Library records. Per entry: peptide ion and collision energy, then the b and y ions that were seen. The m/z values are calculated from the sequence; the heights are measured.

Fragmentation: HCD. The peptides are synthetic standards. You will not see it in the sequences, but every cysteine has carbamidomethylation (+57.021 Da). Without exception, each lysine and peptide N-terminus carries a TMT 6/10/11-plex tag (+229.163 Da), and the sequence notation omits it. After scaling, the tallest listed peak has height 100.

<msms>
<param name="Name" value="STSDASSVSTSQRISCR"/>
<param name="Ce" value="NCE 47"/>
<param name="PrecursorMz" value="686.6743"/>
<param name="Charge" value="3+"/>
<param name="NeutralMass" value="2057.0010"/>
<productMz>175.1190 268.1365 317.2022 335.1496 410.2163 418.2499 422.1816 504.2562 505.2820 535.2657 547.7722 597.3064 620.3089 640.8224 684.3384 691.3460 719.8570 777.3705 778.3781 865.4100 871.4103 964.4785 1007.5051</productMz>
<i>40.0 9.0 18.0 5.0 4.0 12.0 21.0 4.0 10.0 19.0 3.0 3.0 100.0 3.0 5.0 37.0 20.0 3.0 27.0 21.0 4.0 3.0 2.0</i>
<label>"y1" "y4++" "b1" "y2" "y6++" "b2" "y3" "y8++" "b3" "y4" "y9++" "y10++" "b4" "y11++" "y12++" "b5" "y13++" "y14++" "b6" "b7" "y16++" "b8" "y8"</label>
</msms>

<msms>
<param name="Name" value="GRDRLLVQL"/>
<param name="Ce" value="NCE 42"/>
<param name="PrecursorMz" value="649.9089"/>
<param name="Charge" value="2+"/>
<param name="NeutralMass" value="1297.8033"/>
<productMz>132.1019 260.1605 287.1917 357.7141 359.2289 414.2561 443.2928 470.7981 520.3323 558.3197 584.3616 741.4981 856.5251</productMz>
<i>16.0 30.7 10.7 44.0 8.0 21.3 32.0 53.3 70.7 58.6 100.0 76.0 22.7</i>
<label>"y1" "y2" "b1" "b4++" "y3" "b5++" "b2" "b6++" "b7++" "b3" "b8++" "y6" "y7"</label>
</msms>

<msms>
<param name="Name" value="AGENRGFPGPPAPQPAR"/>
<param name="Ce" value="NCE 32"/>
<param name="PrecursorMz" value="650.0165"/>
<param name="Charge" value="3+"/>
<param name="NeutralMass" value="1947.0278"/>
<productMz>120.0811 175.1190 284.6637 301.2073 343.2088 358.2288 368.7086 379.2113 407.7221 417.2350 445.7458 481.2563 487.2714 494.2722 529.7827 558.2934 567.8063 568.3202 601.3143 606.8198 639.3573 655.3462 674.3677 690.8647 731.3891 736.4100 739.3911 803.4204 824.4211 833.4628 851.9468 887.4653 890.4843 961.5053 987.5370 1134.6055 1191.6270</productMz>
<i>21.0 80.0 3.0 10.0 18.0 3.0 4.0 40.0 11.0 72.0 4.0 34.0 40.0 43.0 6.0 50.0 3.0 23.0 5.0 24.0 7.0 8.0 6.0 91.0 68.0 33.0 5.0 100.0 20.0 24.0 6.0 56.0 13.0 5.0 32.0 3.0 10.0</i>
<label>"immonium F" "y1" "y5++" "b1" "y3" "b2" "y7++" "b5++" "b6++" "y8++" "y9++" "b7++" "b3" "y10++" "b8++" "b9++" "y11++" "y5" "b4" "b10++" "y6" "b11++" "y13++" "b12++" "y14++" "y7" "b13++" "b14++" "y16++" "y8" "b15++" "b16++" "y9" "b7" "y10" "y11" "y12"</label>
</msms>

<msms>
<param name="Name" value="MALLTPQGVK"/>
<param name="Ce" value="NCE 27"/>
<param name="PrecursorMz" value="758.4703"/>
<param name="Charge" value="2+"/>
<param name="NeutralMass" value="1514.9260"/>
<productMz>361.2107 376.2757 379.2421 432.2478 475.3441 532.3656 545.3318 578.3686 658.4160 660.4242 757.4769 759.4636 858.5247 971.6087 1041.5964 1084.6927 1140.6648 1155.7299</productMz>
<i>18.0 27.0 3.0 20.0 4.0 9.0 30.0 1.0 39.0 2.0 83.0 100.0 32.0 14.0 2.0 7.0 5.0 9.0</i>
<label>"b1" "y1" "y5++" "b2" "y2" "y3" "b3" "y9++" "b4" "y4" "y5" "b5" "y6" "y7" "b8" "y8" "b9" "y9"</label>
</msms>

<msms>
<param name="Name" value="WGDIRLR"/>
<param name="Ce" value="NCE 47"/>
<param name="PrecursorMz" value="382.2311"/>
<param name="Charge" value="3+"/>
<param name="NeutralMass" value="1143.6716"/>
<productMz>175.1190 222.6557 279.1977 288.2030 365.2219 416.2495 444.3041 473.2710 557.3882 588.2979</productMz>
<i>100.0 14.0 69.0 79.0 1.0 13.0 2.0 12.0 1.0 16.0</i>
<label>"y1" "y3++" "y4++" "y2" "y6++" "b1" "y3" "b2" "y4" "b3"</label>
</msms>

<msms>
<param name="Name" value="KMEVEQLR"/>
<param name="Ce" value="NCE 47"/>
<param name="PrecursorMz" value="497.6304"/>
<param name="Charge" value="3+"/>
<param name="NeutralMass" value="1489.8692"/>
<productMz>175.1190 288.2030 294.2177 359.7379 416.2616 424.2592 473.7934 538.3148 545.3042 587.4281 602.3440 644.3726 773.4152 847.5112 904.4557 946.5796</productMz>
<i>100.0 11.0 16.0 13.0 18.0 78.0 35.0 14.0 6.0 5.0 4.0 14.0 7.0 4.0 7.0 3.0</i>
<label>"y1" "y2" "b1++" "b2++" "y3" "b3++" "b4++" "b5++" "y4" "b1" "b6++" "y5" "y6" "b3" "y7" "b4"</label>
</msms>

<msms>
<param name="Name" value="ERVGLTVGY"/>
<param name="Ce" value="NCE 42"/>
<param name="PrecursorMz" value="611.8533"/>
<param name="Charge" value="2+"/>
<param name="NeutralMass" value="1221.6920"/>
<productMz>182.0812 239.1026 336.2055 359.2128 392.7476 443.2714 492.8056 515.3139 521.3163 671.4038 784.4879 864.4938 885.5355 1041.6254</productMz>
<i>100.0 70.0 22.0 18.0 24.0 60.0 12.0 14.0 22.0 20.0 20.0 18.0 44.0 6.0</i>
<label>"y1" "y2" "b4++" "b1" "b5++" "b6++" "b7++" "b2" "b8++" "b4" "b5" "y8" "b6" "b8"</label>
</msms>

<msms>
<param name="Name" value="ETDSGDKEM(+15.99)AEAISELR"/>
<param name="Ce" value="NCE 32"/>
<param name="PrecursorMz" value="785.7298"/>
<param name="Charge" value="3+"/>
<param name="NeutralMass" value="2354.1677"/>
<productMz>175.1190 288.2030 359.2128 575.2874 596.3165 660.8378 688.3988 734.3555 761.4108 817.4414 834.3679 869.9139 888.4785 890.9510 926.4559 1034.4933 1035.5139 1091.0353</productMz>
<i>50.0 100.0 25.0 66.7 16.7 25.0 25.0 8.3 33.3 8.3 75.0 16.7 16.7 16.7 8.3 16.7 8.3 8.3</i>
<label>"y1" "y2" "b1" "b3" "b7++" "b8++" "y6" "b9++" "y11++" "y7" "b6" "b12++" "y8" "y14++" "b13++" "b15++" "y9" "b16++"</label>
</msms>

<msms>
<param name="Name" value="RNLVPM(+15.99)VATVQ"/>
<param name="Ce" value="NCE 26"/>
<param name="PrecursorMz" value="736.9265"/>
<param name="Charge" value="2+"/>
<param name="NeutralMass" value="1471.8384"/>
<productMz>147.0764 246.1448 478.7811 528.3153 563.8339 614.3577 663.8919 712.4667 761.3862 1055.6233 1126.6604 1227.7081 1326.7765</productMz>
<i>35.7 21.4 7.1 14.3 50.0 92.9 85.7 100.0 35.7 7.1 14.3 14.3 14.3</i>
<label>"y1" "y2" "b6++" "b7++" "b8++" "b9++" "b10++" "b4" "y7" "b7" "b8" "b9" "b10"</label>
</msms>